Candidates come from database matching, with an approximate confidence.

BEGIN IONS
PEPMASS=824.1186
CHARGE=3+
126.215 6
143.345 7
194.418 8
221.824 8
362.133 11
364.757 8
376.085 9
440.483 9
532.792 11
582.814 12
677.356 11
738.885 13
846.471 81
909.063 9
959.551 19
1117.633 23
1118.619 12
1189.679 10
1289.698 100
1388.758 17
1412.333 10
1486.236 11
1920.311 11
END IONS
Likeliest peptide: QEHVLQPLHVTASALGLATETVR - possible, 60%
Measured neutral mass: 2469.334 Da
Annotation: y13 at 1289.698 | y8 at 846.471 | y11 at 1117.633 | y9 at 959.551 | y14 at 1388.758 | b10-NH3++ at 582.814 | b9-H2O++ at 532.792 | b12++ at 677.356

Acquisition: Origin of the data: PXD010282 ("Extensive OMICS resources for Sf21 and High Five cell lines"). Species listed for the study: Spodoptera frugiperda and Trichoplusia ni. The proteins underwent trypsin digestion. These are deconvoluted peaks, so an ion of higher charge, the precursor included, can appear at its 1+ m/z.